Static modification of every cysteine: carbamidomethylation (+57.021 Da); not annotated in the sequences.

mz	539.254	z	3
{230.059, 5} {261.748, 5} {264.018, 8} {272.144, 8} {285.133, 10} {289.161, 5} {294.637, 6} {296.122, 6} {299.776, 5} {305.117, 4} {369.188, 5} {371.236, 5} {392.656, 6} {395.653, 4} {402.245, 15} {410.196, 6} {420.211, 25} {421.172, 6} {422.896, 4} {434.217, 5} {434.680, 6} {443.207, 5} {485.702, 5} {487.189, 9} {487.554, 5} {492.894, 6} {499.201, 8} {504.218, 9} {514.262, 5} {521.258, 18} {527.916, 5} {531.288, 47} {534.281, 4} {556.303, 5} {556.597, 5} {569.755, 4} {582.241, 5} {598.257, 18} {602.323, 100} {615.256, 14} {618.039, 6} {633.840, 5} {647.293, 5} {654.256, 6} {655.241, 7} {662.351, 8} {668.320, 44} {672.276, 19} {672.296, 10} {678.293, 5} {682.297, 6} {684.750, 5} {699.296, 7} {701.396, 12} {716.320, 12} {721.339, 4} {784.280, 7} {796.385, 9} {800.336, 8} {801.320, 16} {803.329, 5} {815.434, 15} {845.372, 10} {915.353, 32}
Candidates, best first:
#1 HFSDQGENVAEINR (very high, 99%)
Elemental formula: C67H102N22O25 | Theoretical neutral mass: 1614.7386 Da | Matched intensity: 47% | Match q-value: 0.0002 | From protein: Peroxisomal ATPase PEX1 (PEX1, O43933) | Location: 65-78 | Order taken from the database: H1-F2, S3-D4, N13-R14
Ion assignments: y_5 602.32, y_4 531.29, b_8 915.35, b_6 672.28, b_7 801.32, y_3 402.25, y_7 815.43, b_5 615.26, y_6 701.40, b_2 285.13, b_4 487.19, b_9-NH3²⁺ 499.20, b_7-NH3 784.28, b_6-NH3 655.24, b_6-H2O 654.26, y_2 289.16, y_4-NH3 514.26

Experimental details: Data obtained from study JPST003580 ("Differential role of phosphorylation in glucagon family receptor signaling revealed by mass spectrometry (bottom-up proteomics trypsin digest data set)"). Sample from Homo sapiens. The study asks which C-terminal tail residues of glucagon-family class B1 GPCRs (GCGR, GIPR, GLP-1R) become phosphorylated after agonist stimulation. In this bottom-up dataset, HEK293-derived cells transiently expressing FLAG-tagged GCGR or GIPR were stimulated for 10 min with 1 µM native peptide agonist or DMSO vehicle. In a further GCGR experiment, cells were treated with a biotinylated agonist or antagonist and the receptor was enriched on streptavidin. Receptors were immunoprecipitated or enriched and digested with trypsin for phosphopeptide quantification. Sample details: strain: FreeStyle 293-F; material: cells; treatment: biotinylated GCGR agonist; dose: 1 µM; time: 10 min. Enzyme used for proteolysis: trypsin.